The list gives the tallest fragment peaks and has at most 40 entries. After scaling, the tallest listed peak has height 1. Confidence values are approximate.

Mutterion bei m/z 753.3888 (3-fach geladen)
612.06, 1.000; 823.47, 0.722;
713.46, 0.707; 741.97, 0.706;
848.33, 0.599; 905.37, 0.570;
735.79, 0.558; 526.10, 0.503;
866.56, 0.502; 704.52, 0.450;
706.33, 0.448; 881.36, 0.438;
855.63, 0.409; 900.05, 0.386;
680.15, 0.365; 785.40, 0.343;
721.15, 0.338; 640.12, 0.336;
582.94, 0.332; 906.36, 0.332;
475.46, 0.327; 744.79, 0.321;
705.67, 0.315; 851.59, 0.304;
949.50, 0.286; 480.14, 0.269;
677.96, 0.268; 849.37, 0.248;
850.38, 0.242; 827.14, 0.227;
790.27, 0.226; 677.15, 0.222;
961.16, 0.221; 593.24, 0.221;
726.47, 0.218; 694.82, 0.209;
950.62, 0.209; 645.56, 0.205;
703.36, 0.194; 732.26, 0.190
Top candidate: (tmt)-NVIFFVTDGMGPASLSM(ox)AR
Assignment confidence: almost certain, 99%
Formula: C97[13C]4H161N24[15N]O29S2 | Theoretical neutral mass: 2257.1438 Da | Precursor error: +0.3 ppm | Matched intensity: 35% | Bond coverage: 8 of 18 | Protein: Repressible alkaline phosphatase (PHO8, P11491) | Position in protein: 68-86 | Precursor neutral mass: 2257.145 Da
Fragment matches: [(480.14, "y4"), (593.24, "y5"), (612.06, "b9++"), (677.15, "b10++"), (680.15, "y6"), (703.36, "b4"), (706.33, "b11++"), (790.27, "b13++"), (848.33, "y8"), (849.37, "y8 iso1"), (905.37, "y9"), (906.36, "y9 iso1"), (949.50, "b6"), (950.62, "b6 iso1")]

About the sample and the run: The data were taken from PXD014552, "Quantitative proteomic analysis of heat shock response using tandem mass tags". This one is from Saccharomyces cerevisiae. Sample details: run type: fraction series; method: TMT 2-plex, multinotch SPS-MS3, Orbitrap Fusion; fraction: super-fraction 6. Expect fragment mass errors of up to 0.5 m/z.